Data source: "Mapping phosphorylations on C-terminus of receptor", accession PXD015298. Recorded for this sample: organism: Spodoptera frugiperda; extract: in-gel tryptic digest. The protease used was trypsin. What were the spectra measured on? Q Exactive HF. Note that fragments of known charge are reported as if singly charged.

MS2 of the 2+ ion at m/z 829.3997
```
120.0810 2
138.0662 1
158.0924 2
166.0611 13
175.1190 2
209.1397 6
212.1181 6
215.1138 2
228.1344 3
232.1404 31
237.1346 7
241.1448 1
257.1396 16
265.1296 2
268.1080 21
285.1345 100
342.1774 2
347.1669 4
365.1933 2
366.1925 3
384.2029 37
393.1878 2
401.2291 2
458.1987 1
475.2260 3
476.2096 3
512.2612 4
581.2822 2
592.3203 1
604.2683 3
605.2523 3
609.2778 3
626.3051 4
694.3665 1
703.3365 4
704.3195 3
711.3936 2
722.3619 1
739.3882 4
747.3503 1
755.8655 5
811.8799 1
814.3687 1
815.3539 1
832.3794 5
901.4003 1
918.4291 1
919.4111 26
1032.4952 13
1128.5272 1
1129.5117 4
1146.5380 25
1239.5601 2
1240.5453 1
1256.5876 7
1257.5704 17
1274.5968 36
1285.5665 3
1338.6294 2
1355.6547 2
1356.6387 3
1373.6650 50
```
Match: FHVQNLSQ(+0.98)VEQDGR (uncertain, 60%); or FHVQNLSQVEQ(+0.98)DGR (outside chance, 35%)
These differ only in where the modification sits.
Identified fragments for the first candidate: 175.12 -> y1, 232.14 -> y2, 347.17 -> y3, 475.23 -> y4, 604.27 -> y5, 703.34 -> y6, 832.38 -> y7, 919.41 -> y8, 1032.50 -> y9, 1146.54 -> y10, 1274.60 -> y11, 1373.67 -> y12, 755.87 -> y13 2+, 285.13 -> b2, 384.20 -> b3, 512.26 -> b4, 626.31 -> b5, 739.39 -> b6, 158.09 -> y1-NH3, 215.11 -> y2-NH3, 458.20 -> y4-NH3, 814.37 -> y7-H2O, 815.35 -> y7-NH3, 901.40 -> y8-H2O, 1128.53 -> y10-H2O, 1129.51 -> y10-NH3, 1256.59 -> y11-H2O, 1257.57 -> y11-NH3, 1355.65 -> y12-H2O, 1356.64 -> y12-NH3, 747.35 -> y13-NH3 2+, 366.19 -> b3-H2O, 609.28 -> b5-NH3, 722.36 -> b6-NH3, 257.14 -> a2, 711.39 -> a6, 209.14 -> int HV-CO, 228.13 -> int VQ, 237.13 -> int HV, 342.18 -> int VQN, 365.19 -> int HVQ, 120.08 -> imm. F